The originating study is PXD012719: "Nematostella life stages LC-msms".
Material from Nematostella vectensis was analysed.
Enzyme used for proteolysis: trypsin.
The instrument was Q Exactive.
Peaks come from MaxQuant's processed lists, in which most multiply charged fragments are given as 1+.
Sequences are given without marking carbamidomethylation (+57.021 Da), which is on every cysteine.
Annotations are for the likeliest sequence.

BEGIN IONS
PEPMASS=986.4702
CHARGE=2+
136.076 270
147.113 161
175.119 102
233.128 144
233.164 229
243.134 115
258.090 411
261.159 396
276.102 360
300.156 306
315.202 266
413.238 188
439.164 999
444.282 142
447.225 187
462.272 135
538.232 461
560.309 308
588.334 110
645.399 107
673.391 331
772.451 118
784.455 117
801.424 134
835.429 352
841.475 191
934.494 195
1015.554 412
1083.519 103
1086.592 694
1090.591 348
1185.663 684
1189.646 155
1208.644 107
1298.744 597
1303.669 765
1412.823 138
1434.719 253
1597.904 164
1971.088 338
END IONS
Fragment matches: 147.113 y1 | 444.282 y4 | 588.334 y6 | 784.455 y8 | 841.475 y9 | 1303.669 y13 | 1434.719 y14 | 276.102 b2 | 439.164 b3 | 538.232 b4 | 258.090 b2-18 | 136.076 Y immonium
Candidate: (+43.01)-TMYVMPFSMGPVGSPISK
Confidence in the match: very likely, 90%
Next best: none
Elemental formula: C88H138N20O25S3
Precursor mass error: -2.3 ppm
Bond coverage: 9 of 17
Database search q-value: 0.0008
Observed mass: 1970.926 Da
Stretches of unproven order: T1-M2, P6-M9, P11-V12, G13-S14, P15-S17